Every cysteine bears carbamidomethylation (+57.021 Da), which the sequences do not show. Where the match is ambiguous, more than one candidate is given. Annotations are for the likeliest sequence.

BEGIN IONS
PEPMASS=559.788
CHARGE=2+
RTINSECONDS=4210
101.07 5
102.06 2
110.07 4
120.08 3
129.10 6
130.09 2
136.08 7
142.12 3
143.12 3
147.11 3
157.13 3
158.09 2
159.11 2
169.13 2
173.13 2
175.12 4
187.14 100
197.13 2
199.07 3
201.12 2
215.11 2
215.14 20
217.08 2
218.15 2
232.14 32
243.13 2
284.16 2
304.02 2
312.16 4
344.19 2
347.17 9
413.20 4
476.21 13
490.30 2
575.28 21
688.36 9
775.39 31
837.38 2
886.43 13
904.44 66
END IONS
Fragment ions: 175.12 [y1] | 232.14 [y2] | 347.17 [y3] | 476.21 [y4] | 575.28 [y5] | 688.36 [y6] | 775.39 [y7] | 904.44 [y8] | 215.14 [b2] | 158.09 [y1-17] | 215.11 [y2-17] | 886.43 [y8-18] | 197.13 [b2-18] | 413.20 [b4-18] | 187.14 [a2] | 173.13 [int(SL-28)] | 199.07 [int(ES-18)] | 201.12 [int(SL)] | 217.08 [int(ES)] | 243.13 [int(IE)] | 102.06 [immonium E]
Top hit: TIESLVEDGR [high, 99%]
Chemical formula: C46H79N13O19
Calculated monoisotopic mass: 1117.5615 Da
Matched intensity: 85%
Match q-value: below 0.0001
Organism: Helicobacter cinaedi
Residues the ladder does not order: T1-I2

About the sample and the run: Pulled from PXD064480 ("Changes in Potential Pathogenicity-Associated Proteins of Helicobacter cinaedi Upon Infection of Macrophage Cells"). Sampled organism(s): Helicobacter cinaedi CCUG 18818 = ATCC BAA-847. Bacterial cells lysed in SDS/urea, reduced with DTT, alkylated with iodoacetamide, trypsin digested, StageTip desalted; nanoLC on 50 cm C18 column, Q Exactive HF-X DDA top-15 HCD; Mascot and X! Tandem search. The proteins had been digested by trypsin.